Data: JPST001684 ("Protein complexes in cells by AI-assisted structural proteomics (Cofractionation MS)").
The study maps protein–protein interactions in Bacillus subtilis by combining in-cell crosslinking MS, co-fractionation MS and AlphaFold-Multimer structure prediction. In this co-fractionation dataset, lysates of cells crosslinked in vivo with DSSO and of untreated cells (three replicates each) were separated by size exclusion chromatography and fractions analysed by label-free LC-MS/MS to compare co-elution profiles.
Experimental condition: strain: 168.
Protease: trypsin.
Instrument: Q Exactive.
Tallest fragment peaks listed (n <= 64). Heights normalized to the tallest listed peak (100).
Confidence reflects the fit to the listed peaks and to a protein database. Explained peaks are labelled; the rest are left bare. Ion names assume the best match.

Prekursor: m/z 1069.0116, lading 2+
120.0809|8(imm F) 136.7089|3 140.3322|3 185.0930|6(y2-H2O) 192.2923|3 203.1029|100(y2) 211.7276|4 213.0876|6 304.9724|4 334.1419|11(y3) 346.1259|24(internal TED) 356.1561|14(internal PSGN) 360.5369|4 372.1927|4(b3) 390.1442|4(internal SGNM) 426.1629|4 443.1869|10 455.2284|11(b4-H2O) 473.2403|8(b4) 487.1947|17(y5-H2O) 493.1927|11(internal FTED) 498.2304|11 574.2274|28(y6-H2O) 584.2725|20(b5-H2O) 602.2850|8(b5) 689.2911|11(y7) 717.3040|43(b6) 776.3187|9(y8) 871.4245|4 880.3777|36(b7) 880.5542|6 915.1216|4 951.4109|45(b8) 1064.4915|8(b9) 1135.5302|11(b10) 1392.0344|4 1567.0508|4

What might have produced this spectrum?
- (-17.03)-QLFTEDYALALISPSGNMPS [0.99]

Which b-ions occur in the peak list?
b3, b4, b5, b6, b7, b8, b9 and b10.